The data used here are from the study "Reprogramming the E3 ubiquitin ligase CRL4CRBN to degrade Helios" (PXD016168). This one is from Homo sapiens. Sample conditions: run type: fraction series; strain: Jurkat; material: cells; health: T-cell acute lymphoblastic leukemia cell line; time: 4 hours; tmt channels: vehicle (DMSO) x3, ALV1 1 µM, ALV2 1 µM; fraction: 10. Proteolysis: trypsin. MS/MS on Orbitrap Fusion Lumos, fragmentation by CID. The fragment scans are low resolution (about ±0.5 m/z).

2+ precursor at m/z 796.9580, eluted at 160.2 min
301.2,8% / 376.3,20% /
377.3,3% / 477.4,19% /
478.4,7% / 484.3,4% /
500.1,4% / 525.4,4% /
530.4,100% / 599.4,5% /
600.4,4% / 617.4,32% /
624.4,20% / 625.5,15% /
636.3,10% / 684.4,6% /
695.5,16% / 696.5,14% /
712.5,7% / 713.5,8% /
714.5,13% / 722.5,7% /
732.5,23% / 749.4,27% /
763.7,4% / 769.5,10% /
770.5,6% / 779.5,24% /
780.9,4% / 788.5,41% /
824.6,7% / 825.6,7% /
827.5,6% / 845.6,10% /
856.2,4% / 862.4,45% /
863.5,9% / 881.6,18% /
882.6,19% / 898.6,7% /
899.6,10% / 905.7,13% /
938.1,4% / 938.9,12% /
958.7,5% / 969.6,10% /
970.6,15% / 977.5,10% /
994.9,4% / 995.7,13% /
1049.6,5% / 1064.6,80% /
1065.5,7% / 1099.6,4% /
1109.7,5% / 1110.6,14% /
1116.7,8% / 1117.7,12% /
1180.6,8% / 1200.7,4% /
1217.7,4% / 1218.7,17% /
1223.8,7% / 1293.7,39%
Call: TAVVIDLGEAFTK[TMT6plex]
Confidence in the match: firm
Mods: a TMT 6/10/11-plex tag on K13; Monoisotopic mass: 1591.9024 Da; Mass error: -0.6 ppm; Cleavages seen: 8 of 12; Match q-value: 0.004; Source protein: Actin-related protein 10 (ACTR10, Q9NZ32); Location: 14-26; Order not shown by the fragments: T1-I5
What each peak is: [(376.3, "y1"), (377.3, "y1 iso1"), (477.4, "y2"), (478.4, "y2 iso1"), (484.3, "b5"), (599.4, "b6"), (624.4, "y3"), (684.4, "a7"), (695.5, "y4"), (712.5, "b7"), (769.5, "b8"), (770.5, "b8 iso1"), (824.6, "y5"), (881.6, "y6"), (898.6, "b9"), (969.6, "b10"), (1099.6, "b11-NH3"), (1109.7, "y8"), (1116.7, "b11"), (1200.7, "b12-NH3"), (1217.7, "b12")]